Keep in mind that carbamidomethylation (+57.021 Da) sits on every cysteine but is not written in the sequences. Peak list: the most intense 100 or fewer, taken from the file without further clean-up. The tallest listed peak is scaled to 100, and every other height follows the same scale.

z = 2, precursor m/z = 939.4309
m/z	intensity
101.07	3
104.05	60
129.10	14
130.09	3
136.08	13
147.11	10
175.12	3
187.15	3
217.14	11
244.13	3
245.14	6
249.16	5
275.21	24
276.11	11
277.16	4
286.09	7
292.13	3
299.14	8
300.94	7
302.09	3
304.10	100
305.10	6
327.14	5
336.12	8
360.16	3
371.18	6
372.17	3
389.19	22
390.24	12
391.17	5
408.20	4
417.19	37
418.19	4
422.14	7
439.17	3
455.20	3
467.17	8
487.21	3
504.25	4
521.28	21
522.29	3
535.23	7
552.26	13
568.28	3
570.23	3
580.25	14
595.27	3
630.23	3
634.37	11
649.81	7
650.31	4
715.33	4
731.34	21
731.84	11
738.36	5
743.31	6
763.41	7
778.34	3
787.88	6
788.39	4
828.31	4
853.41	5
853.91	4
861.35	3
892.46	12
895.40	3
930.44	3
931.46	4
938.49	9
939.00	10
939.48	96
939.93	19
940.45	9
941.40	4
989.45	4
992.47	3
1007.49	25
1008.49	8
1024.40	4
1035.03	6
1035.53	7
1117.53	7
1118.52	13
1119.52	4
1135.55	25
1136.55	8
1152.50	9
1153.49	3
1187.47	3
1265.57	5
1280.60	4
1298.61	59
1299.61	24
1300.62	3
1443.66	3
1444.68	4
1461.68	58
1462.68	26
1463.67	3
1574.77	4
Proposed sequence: GDMIYYQDEEIMDKK
How sure: high, 99%
Modifications: none; Calculated monoisotopic mass: 1876.8223 Da; Bond coverage: 13 of 14; Source protein: UDP-N-acetylmuramoylalanine--D-glutamate ligase (murD, A0AAW9K2X2); Observed mass: 1876.847 Da; Order not shown by the fragments: G1-D2
Assignments:
- 101.07: Q immonium
- 104.05: M immonium
- 129.10: y1-18
- 130.09: y1-17
- 136.08: Y immonium
- 147.11: y1
- 217.14: int. MI-28
- 244.13: int. DK
- 245.14: int. MI
- 249.16: int. IY-28
- 275.21: y2
- 276.11: a3
- 277.16: int. IY
- 286.09: b3-18
- 292.13: int. YQ
- 299.14: int. YY-28
- 304.10: b3
- 305.10: b3+i
- 327.14: int. YY
- 360.16: int. DMI
- 389.19: a4
- 390.24: y3
- 408.20: int. MIY
- 417.19: b4
- 418.19: b4+i
- 455.20: int. YYQ
- 487.21: int. DEEI
- 504.25: y4-17
- 521.28: y4
- 522.29: y4+i
- 552.26: a5
- 568.28: y9(2+)
- 570.23: int. YYQD
- 580.25: b5
- 634.37: y5
- 649.81: y10(2+)
- 650.31: y10(2+)+i
- 715.33: a6
- 731.34: y11(2+)
- 731.84: y11(2+)+i
- 743.31: b6
- 763.41: y6
- 787.88: y12(2+)
- 788.39: y12(2+)+i
- 853.41: y13(2+)
- 853.91: y13(2+)+i
- 892.46: y7
- 1007.49: y8
- 1008.49: y8+i
- 1117.53: y9-18
- 1118.52: y9-17
- 1119.52: y9-17+i
- 1135.55: y9
- 1136.55: y9+i
- 1280.60: y10-18
- 1298.61: y10
- 1299.61: y10+i
- 1300.62: y10+2i
- 1443.66: y11-18
- 1461.68: y11
- 1462.68: y11+i
- 1463.67: y11+2i
- 1574.77: y12

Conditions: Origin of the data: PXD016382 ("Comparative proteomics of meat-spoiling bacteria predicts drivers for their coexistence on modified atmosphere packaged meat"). Proteolysis: trypsin. Which instrument and fragmentation? Q Exactive HF-X and HCD.